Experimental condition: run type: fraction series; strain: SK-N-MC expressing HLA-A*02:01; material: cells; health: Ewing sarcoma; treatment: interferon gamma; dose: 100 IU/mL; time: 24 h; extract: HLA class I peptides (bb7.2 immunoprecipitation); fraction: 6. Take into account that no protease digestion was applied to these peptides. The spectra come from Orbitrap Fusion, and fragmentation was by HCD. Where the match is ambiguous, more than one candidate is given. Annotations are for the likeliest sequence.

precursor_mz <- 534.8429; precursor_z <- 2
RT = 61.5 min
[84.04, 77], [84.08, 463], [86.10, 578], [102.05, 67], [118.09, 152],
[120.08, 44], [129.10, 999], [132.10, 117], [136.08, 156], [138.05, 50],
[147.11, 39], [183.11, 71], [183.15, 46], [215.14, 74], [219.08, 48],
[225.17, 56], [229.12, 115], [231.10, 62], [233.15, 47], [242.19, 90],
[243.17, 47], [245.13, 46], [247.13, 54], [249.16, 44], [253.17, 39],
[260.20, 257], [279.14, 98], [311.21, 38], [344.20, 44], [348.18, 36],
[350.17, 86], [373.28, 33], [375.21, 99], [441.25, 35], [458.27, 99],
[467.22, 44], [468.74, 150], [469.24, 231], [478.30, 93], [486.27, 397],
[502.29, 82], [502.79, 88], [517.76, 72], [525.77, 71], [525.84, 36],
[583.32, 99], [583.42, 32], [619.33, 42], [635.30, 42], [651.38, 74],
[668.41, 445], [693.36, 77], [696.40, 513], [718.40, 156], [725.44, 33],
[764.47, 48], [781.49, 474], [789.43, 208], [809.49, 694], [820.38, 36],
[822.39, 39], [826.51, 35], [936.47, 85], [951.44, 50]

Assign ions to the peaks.
- 809.49: b7+
- 86.10: imm(L/I)
- 696.40: b6+
- 781.49: a7+
- 84.08: imm(K-NH3)
- 668.41: a6+
- 486.27: b4+
- 260.20: y2+
- 469.24: b4-NH3+
- 132.10: y1+
- 458.27: a4+
- 583.32: b5+
- 242.19: y2-H2O+
- 84.04: imm(E-H2O)
- 102.05: imm(E)
- 243.17: y2-NH3+
- 253.17: b2-NH3+
- 525.84: p-H2O++
- 373.28: y3+
- 583.42: y5+

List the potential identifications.
  RLSEPLLKL (prob. 0.99)

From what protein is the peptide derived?
DNA-dependent metalloprotease SPRTN (SPRTN, Q9H040), residues 91 to 99.

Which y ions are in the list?
y1, y2, y3 and y5.

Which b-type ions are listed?
b4, b5, b6 and b7.

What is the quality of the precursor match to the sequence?
Theory gives m/z 534.8424; the error is then +0.9 ppm.